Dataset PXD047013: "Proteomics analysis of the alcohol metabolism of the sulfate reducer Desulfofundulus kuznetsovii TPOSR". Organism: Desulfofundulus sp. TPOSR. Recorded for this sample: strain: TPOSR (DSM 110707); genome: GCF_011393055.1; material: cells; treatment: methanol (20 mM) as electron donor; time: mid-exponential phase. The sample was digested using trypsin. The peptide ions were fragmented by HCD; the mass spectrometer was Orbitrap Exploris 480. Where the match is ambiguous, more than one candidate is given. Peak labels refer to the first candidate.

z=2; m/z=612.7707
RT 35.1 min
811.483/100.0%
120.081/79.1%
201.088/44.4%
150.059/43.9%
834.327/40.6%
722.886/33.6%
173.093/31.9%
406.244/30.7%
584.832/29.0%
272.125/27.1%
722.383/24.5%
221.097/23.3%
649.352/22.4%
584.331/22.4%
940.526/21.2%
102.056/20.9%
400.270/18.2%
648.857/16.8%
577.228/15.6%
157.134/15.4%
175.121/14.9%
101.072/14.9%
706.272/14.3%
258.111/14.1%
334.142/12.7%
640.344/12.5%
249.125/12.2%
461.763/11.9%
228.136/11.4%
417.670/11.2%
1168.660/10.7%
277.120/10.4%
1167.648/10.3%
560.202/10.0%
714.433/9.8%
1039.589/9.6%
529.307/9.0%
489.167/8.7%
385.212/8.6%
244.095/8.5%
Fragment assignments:
mz,ion
150.059,y1+
221.097,y2+
244.095,b2+
577.228,b5+
706.272,b6+
834.327,b7+
489.167,b4-NH3+
560.202,b5-NH3+
101.072,a1+
334.142,int DFA
102.056,imm. E
120.081,imm. F
Best hit: QDDFAEQVAAM
Confidence: confident
Mods: none
Formula: C51H77N13O20S
Bond coverage: 6 of 10
Protein: Elongation factor Ts (tsf, A0A1M6B2X9)
Residues: 204-214
Measured neutral mass: 1223.527 Da
Specificity: one end was not made by the enzyme
Order not fixed by the main ion series: Q1-D2, D3-A5, V8-A9